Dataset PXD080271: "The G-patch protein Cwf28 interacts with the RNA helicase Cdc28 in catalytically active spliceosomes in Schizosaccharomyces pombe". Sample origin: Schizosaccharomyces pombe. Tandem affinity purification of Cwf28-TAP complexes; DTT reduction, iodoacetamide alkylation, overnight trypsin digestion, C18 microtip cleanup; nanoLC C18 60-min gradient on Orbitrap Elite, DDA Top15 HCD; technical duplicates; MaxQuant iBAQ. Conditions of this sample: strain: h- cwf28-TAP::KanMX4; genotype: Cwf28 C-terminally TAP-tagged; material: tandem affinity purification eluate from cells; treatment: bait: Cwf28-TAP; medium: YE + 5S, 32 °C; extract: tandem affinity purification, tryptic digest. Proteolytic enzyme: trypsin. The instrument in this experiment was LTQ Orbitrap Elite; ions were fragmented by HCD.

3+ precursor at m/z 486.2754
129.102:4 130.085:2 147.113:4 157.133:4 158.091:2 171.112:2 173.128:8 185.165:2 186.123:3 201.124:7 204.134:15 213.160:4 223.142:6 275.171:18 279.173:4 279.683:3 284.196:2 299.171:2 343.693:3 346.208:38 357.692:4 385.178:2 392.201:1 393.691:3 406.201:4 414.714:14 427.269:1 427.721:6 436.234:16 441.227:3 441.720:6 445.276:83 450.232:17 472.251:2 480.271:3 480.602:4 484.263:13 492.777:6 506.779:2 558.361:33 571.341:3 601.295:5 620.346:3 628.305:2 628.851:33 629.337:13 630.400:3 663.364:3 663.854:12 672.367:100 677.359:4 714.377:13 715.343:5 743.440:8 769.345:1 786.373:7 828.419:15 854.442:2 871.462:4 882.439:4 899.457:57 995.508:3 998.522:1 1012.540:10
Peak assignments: [(147.11, "y1 +K"), (204.13, "y2 +G"), (275.17, "y3 +A"), (346.21, "y4 +A"), (445.28, "y5 +V"), (223.14, "y5++"), (558.36, "y6 +I"), (279.68, "y6++"), (743.44, "y8 +NA"), (571.34, "y11++ +RLE"), (628.85, "y12++ +D"), (672.37, "y13++ +S"), (201.12, "b2 +LS"), (472.25, "b4 +DR"), (714.38, "b6 +LE"), (357.69, "b6++"), (828.42, "b7 +N"), (414.71, "b7++"), (899.46, "b8 +A"), (450.23, "b8++"), (1012.54, "b9 +I"), (506.78, "b9++"), (129.10, "y1-H2O"), (130.09, "y1-NH3"), (186.12, "y2-H2O"), (663.36, "y13-H2O++"), (663.85, "y13-NH3++"), (406.20, "b7-NH3++"), (441.23, "b8-H2O++"), (441.72, "b8-NH3++"), (995.51, "b9-NH3"), (173.13, "a2"), (871.46, "a8"), (480.27, "prec-H2O+++"), (480.60, "prec-NH3+++"), (171.11, "internal VA"), (185.17, "internal IV-CO"), (213.16, "internal IV"), (284.20, "internal AIV"), (299.17, "internal NAI")]
Putative IDs:
1. LSDRLENAIVAAGK, 99%
Formula: C62H109N19O21; Calculated monoisotopic mass: 1455.8045 Da; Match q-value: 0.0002; Protein: Pre-mRNA-splicing factor cwf7 (cwf7, Q9USV3); Location: 55-68; Species: Schizosaccharomyces pombe; Observed mass: 1455.804 Da